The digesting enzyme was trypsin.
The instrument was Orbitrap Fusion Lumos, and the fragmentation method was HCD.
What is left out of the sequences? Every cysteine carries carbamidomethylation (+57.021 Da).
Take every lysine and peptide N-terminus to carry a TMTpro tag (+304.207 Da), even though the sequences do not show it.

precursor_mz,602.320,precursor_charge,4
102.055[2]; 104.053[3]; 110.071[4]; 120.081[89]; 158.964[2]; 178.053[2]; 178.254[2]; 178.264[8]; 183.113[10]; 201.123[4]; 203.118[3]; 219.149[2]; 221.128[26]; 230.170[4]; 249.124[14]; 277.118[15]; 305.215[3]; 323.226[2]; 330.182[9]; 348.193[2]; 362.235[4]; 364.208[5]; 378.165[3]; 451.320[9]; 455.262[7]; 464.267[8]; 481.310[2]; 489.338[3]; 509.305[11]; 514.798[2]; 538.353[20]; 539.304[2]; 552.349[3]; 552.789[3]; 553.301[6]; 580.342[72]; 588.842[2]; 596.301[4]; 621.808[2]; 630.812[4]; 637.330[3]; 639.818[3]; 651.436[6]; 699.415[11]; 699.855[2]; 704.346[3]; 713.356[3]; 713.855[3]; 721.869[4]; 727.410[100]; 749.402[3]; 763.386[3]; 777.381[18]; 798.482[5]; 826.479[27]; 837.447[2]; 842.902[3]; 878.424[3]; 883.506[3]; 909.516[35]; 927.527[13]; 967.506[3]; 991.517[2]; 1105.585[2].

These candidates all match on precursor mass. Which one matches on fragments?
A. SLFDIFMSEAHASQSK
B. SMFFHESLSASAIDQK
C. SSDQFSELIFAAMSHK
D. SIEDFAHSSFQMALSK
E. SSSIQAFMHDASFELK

D
A count of matched b and y ions gives 2 for A, 1 for B, 1 for C, 13 for D and 1 for E.

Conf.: almost certain, 99%
Fragment annotation: 120.081 -> imm(F), 538.353 -> y2, 777.381 -> b11^2+, 451.320 -> y1, 651.436 -> y3, 553.301 -> y12^3+, 630.812 -> b9-H2O^2+, 110.071 -> imm(H), 596.301 -> b8^2+, 704.346 -> b10-H2O^2+, 305.215 -> intact tag, 639.818 -> b9^2+, 104.053 -> imm(M), 713.855 -> b10^2+ isotope, 842.902 -> b12^2+, 967.506 -> b6, 749.402 -> b4, 878.424 -> b13^2+, 713.356 -> b10^2+, 552.789 -> b7^2+, 102.055 -> imm(E)